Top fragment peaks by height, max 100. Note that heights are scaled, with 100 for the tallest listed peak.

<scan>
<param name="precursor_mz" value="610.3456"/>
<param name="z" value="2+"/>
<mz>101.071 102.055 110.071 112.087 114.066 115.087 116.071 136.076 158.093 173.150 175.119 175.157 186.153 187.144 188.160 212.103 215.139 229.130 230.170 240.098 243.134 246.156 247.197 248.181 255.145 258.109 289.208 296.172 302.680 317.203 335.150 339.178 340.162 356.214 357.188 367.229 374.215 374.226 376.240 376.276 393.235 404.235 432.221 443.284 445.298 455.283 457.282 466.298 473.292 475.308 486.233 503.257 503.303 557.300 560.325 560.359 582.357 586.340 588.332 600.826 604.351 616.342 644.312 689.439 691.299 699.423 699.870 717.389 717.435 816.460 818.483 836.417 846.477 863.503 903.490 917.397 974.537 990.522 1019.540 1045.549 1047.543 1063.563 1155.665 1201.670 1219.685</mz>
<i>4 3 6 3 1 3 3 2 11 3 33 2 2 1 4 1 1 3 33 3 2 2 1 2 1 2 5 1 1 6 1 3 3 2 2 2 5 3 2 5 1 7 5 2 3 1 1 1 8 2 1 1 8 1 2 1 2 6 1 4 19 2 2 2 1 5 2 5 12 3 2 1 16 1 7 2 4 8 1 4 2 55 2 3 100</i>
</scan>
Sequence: [TMT6plex]-SSVTLEQAR
Probability correct: 99%
Other candidates: none
Modified residues: a TMT 6/10/11-plex tag on the N-terminus | Mass error: -0.4 ppm | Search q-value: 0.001 | Precursor neutral mass: 1218.677 Da | Termini: one end was not made by the enzyme | Order not fixed by the main ion series: none
Annotation: 101.071 Imm-Q; 102.055 Imm-E; 112.087 Imm-R-NH3; 158.093 y1-NH3; 175.119 y1; 229.130 y2-NH3; 230.170 tag ion; 246.156 y2; 289.208 a1; 317.203 b1; 357.188 y3-NH3; 374.215 y3; 376.240 a2; 404.235 b2; 475.308 a3; 486.233 y4-NH3; 503.257 y4; 503.303 b3; 586.340 b4-H2O; 604.351 b4; 616.342 y5; 689.439 a5; 699.423 b5-H2O; 717.389 y6; 717.435 b5; 816.460 y7; 818.483 a6; 846.477 b6; 903.490 y8; 974.537 b7; 1219.685 parent

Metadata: The sample was taken from Homo sapiens. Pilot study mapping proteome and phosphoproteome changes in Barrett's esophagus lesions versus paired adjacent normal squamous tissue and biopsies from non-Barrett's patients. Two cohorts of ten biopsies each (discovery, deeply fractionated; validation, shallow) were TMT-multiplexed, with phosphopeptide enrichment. Sample conditions: material: esophageal biopsy; multiplexed: Barrett's esophagus, paired adjacent normal and non-Barrett's control biopsies. Peptides were produced with trypsin as the protease. Instrument used: Q Exactive HF-X. Multiply charged fragments may be listed at their singly charged m/z, since the data were charge-deconvoluted.